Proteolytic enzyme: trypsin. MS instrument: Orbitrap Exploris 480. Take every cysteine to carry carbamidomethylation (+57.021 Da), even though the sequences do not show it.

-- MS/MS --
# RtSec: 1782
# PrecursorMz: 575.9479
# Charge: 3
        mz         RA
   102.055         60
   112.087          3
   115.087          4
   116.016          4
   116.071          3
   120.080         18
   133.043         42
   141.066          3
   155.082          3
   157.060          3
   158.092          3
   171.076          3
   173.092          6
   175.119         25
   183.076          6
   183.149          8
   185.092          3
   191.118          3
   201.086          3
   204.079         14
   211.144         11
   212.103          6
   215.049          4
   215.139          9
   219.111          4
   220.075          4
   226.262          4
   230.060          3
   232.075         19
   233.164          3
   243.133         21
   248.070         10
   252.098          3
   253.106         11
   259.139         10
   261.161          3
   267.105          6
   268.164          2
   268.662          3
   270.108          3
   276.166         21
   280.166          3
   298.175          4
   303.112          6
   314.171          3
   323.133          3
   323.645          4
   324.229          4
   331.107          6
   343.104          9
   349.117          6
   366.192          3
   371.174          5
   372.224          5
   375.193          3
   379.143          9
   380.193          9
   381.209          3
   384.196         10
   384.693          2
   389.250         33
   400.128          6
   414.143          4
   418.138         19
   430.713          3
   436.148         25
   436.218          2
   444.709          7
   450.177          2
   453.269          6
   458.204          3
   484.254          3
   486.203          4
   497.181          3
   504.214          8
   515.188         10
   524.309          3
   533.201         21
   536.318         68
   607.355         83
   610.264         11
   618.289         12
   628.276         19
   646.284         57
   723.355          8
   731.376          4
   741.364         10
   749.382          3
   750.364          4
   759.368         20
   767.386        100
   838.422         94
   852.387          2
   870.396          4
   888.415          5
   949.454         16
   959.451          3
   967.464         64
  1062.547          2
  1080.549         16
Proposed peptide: CSTSPLLEACAFLTR
Reliability: 99%
Elemental formula: C73H120N20O24S2; Calculated mass: 1724.8226 Da; Precursor mass error: -0.4 ppm; Share of listed intensity explained: 87%; Bonds covered: 13 of 14; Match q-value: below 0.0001; Residues the ladder does not order: C1-S2
Interpreted peaks: 102.055 [imm E] | 112.087 [imm R-NH3] | 120.080 [imm F] | 133.043 [a1] | 158.092 [y1-NH3] | 173.092 [internal-EA-CO] | 175.119 [y1] | 183.076 [internal-EA-H2O] | 183.149 [internal-PL-CO] | 185.092 [internal-SP] | 191.118 [internal-AF-CO] | 201.086 [internal-EA] | 204.079 [internal-AC-CO] | 211.144 [internal-PL] | 215.139 [internal-LT] | 219.111 [internal-AF] | 220.075 [a2] | 230.060 [b2-H2O] | 232.075 [internal-AC] | 233.164 [internal-FL-CO] | 243.133 [internal-LE] | 248.070 [b2] | 259.139 [y2-NH3] | 261.161 [internal-FL] | 268.662 [y4++] | 276.166 [y2] | 280.166 [internal-SPL-H2O] | 298.175 [internal-SPL] | 303.112 [internal-ACA] | 314.171 [internal-LEA] | 324.229 [internal-PLL] | 331.107 [b3-H2O] | 349.117 [b3] | 372.224 [y3-NH3] | 375.193 [y6-H2O++] | 379.143 [internal-CAF] | 384.196 [y6++] | 389.250 [y3] | 418.138 [b4-H2O] | 436.148 [b4] | 450.177 [internal-ACAF] | 453.269 [internal-PLLE] | 515.188 [b5-H2O] | 524.309 [internal-PLLEA] | 533.201 [b5] | 536.318 [y4] | 607.355 [y5] | 618.289 [a6] | 628.276 [b6-H2O] | 646.284 [b6] | 731.376 [y13-NH3++] | 741.364 [b7-H2O] | 749.382 [y6-H2O] | 750.364 [y6-NH3] | 759.368 [b7] | 767.386 [y6] | 838.422 [y7] | 870.396 [b8-H2O] | 888.415 [b8] | 949.454 [y8-H2O] | 959.451 [b9] | 967.464 [y8] | 1062.547 [y9-H2O] | 1080.549 [y9]